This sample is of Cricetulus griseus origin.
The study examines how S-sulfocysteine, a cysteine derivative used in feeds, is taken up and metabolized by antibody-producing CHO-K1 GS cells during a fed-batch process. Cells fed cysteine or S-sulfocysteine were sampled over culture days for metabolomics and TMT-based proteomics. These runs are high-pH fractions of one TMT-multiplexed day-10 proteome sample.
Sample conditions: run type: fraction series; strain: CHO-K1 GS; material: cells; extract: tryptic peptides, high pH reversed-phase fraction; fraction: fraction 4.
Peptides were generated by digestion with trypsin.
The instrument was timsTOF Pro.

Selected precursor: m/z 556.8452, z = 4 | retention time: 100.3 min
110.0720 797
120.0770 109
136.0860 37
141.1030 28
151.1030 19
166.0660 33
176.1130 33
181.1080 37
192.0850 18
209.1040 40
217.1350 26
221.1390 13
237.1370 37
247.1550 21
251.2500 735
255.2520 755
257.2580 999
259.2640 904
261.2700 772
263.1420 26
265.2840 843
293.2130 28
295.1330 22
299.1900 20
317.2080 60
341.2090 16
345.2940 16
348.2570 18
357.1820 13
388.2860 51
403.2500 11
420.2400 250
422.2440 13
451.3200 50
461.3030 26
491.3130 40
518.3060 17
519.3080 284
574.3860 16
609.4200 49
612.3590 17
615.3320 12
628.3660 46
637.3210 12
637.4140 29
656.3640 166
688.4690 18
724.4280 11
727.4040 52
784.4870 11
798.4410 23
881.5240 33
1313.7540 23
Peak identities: 110.0720 (imm H) | 420.2400 (b1) | 451.3200 (y1) | 491.3130 (a2) | 519.3080 (b2) | 628.3660 (a3) | 637.4140 (y3) | 656.3640 (b3) | 688.4690 (internal AALK[TMTpro]) | 727.4040 (b4) | 784.4870 (y4) | 798.4410 (b5)
Plausible peptides:
1. [TMTpro]-DVHAALK[TMTpro]PFSVK[TMTpro] - 99%
Mods: a TMTpro tag on the N-terminus, a TMTpro tag on K7 and a TMTpro tag on K12
Monoisotopic mass: 2223.3561 Da
Precursor error: -2.0 ppm
Explained intensity: 23%
Residues the ladder does not order: L6-P8, S10-V11